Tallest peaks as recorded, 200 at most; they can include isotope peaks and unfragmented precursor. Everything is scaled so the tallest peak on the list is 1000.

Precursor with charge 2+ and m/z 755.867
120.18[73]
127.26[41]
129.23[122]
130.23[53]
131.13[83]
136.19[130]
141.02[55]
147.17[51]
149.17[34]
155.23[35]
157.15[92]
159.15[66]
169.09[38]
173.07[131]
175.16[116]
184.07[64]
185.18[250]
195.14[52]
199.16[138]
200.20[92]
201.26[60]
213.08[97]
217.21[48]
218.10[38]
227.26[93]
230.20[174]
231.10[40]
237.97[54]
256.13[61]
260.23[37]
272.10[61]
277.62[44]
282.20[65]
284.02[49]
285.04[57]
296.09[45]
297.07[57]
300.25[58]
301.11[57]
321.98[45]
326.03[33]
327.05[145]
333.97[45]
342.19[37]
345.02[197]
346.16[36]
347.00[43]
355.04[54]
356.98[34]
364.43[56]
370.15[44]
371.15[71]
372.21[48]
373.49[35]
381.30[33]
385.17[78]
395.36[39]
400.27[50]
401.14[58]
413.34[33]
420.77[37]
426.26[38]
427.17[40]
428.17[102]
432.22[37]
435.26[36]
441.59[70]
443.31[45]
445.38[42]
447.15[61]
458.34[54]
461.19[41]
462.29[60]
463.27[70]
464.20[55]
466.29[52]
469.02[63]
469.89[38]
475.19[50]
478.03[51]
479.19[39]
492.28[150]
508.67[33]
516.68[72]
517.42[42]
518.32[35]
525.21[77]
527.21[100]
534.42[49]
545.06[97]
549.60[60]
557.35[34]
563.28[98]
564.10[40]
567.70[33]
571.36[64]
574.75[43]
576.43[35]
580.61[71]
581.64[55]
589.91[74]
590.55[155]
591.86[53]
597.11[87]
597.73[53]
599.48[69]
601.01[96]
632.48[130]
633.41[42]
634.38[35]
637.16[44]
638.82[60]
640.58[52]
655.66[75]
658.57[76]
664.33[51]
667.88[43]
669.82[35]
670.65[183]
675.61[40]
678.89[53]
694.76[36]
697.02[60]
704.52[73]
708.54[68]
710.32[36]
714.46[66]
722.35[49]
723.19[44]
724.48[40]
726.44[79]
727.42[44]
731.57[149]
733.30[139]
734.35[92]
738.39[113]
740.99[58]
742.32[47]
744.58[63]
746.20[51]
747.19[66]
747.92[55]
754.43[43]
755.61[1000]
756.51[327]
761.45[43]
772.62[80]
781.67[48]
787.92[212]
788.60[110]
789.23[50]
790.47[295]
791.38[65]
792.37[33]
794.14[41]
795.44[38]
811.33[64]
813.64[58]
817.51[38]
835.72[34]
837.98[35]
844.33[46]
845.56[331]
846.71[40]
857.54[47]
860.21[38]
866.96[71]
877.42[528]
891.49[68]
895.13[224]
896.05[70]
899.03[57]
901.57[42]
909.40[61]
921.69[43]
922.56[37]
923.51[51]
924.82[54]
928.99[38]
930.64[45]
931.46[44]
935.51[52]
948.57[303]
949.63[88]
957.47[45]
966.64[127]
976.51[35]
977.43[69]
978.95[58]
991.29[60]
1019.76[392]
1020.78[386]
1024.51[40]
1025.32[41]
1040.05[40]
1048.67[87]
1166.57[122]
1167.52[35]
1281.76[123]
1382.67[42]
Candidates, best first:
* (cam)-ATDFAASGTGLWTR (prob. 85%)
* something unlisted (prob. 15%)
PTMs: carbamidomethylation on the N-terminus; Elemental formula: C66H99N19O22; Monoisotopic mass: 1509.7212 Da; Share of listed intensity explained: 23%; Bond coverage: 11 of 13; Precursor neutral mass: 1509.719 Da
Ion assignments: y1 (175.16) | y3 (462.29) | y5 (632.48) | y6 (733.30) | y7 (790.47) | y8 (877.42) | y9 (948.57) | y10 (1019.76) | y11 (1166.57) | y12 (1281.76) | y13 (1382.67) | b1 (129.23) | b2 (230.20) | b3 (345.02) | b4 (492.28) | b5 (563.28) | y1-18 (157.15) | y3-17 (445.38) | y4-18 (557.35) | precursor-18^2 (747.19) | imm(F) (120.18) | imm(W) (159.15) | b5 13C (564.10) | y5 13C (633.41) | y7 13C (791.38) | y9 13C (949.63) | y11 13C (1167.52)

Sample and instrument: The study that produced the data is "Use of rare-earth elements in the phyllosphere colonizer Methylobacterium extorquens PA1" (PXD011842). Organism(s): Methylorubrum extorquens PA1. The sample: strain: PA1; material: bacterial cells. Peptides were generated by digestion with trypsin. Instrument: Orbitrap Fusion, HCD. Fragment masses are of low resolution, good to about 0.5 m/z.